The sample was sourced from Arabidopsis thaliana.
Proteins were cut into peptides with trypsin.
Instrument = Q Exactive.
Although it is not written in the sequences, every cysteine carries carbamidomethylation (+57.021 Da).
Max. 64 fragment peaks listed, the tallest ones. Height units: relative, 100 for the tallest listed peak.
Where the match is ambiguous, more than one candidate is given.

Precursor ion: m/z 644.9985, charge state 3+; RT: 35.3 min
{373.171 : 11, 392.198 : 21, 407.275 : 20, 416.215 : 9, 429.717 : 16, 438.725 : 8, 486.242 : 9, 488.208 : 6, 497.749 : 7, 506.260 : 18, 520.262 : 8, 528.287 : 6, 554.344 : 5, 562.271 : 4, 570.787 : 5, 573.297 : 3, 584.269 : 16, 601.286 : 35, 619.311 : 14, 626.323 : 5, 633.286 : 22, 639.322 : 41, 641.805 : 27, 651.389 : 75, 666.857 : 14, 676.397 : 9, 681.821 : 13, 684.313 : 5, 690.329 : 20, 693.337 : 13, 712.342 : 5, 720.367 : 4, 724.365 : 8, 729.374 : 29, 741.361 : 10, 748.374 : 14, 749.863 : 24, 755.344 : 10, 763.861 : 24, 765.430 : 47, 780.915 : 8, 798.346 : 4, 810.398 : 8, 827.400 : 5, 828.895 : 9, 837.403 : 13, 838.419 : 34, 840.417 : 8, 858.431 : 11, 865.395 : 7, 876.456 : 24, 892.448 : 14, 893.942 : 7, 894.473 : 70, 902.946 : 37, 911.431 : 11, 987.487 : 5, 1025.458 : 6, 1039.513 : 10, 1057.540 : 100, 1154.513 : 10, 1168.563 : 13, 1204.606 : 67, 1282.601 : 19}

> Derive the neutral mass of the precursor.
1931.974 Da, the result of (m/z minus 1.00728) times 3.

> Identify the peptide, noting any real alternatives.
KEDLDKFYENPFFLK (confident, 99%)

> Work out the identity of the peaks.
{"y4": 554.344, "y5 +P": 651.389, "y6 +N": 765.430, "y7 +E": 894.473, "y8 +Y": 1057.540, "y9 +F": 1204.606, "y10 2+ +K": 666.857, "y11 2+ +D": 724.365, "y12 2+ +L": 780.915, "y13 2+ +D": 838.419, "y14 2+ +E": 902.946, "b3 +KED": 373.171, "b5 +LD": 601.286, "b6 +K": 729.374, "b7 +F": 876.456, "b7 2+": 438.725, "b8 +Y": 1039.513, "b8 2+": 520.262, "b9 +E": 1168.563, "b10 +N": 1282.601, "b10 2+": 641.805, "b11 2+ +P": 690.329, "b12 2+ +F": 763.861, "b13 2+ +F": 837.403, "b14 2+ +L": 893.942, "b6-NH3": 712.342, "b7-H2O": 858.431, "b7-H2O 2+": 429.717, "b10-NH3 2+": 633.286, "b11-NH3 2+": 681.821, "b12-NH3 2+": 755.344, "b13-NH3 2+": 828.895, "parent-NH3 3+": 639.322, "int PFF": 392.198}